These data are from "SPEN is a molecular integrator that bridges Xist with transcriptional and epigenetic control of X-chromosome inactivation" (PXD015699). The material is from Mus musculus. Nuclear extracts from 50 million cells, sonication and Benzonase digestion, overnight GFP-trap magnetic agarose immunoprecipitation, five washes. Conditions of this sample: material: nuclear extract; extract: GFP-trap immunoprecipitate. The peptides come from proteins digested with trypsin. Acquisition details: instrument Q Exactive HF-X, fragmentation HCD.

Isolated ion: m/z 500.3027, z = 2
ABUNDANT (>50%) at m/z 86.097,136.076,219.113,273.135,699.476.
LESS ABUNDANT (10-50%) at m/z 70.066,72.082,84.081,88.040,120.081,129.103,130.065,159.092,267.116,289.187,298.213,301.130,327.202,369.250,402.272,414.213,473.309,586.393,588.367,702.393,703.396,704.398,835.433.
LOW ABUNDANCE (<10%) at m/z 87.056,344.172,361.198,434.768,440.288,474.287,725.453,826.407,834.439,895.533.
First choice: NWLLAIAAK 99%
Mods: none
Theoretical neutral mass: 998.5913 Da
Error: -0.5 ppm
Backbone bonds with an ion: 5 of 8
Measured neutral mass: 998.591 Da
Identified fragments:
ion	m/z
K-NH3 immonium	84.081
L/I immonium	86.097
a1	87.056
y1-H2O	129.103
W immonium	159.092
a2	273.135
y3	289.187
internal-LLA	298.213
b2	301.130
internal-AIAA	327.202
internal-LAIA	369.250
y4	402.272
b3	414.213
y8-NH3++	434.768
y5	473.309
y6	586.393
y7	699.476